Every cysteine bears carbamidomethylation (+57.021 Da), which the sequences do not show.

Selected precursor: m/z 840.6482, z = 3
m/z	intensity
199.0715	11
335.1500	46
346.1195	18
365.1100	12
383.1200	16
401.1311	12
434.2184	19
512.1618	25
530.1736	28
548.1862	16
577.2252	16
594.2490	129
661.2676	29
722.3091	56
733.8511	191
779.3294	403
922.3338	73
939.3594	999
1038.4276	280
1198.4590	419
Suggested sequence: EN[Deamidated]SSEICSNNGECVCGQCVCR
ID confidence: highly likely, 90%
Molecular formula: C92H150N32O41S5; Backbone bonds with an ion: 10 of 20; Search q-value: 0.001; Protein's organism: Homo sapiens; Observed mass: 2518.923 Da
Ions assigned: 335.15 y2; 346.12 int CGQ; 401.13 b4-H2O; 434.22 y3; 530.17 b5-H2O; 548.19 b5; 577.23 y4-NH3; 594.25 y4; 661.27 b6; 722.31 y5; 779.33 y6; 922.33 y7-NH3; 939.36 y7; 1038.43 y8; 1198.46 y9

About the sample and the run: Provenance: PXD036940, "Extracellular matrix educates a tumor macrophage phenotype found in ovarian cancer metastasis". This sample is of Homo sapiens origin. Conditions of this sample: clinical group: ovarian cancer metastasis; extract: ECM enrichment, urea solubilization, trypsin digest. Digestion was done with trypsin. The data come from Q Exactive.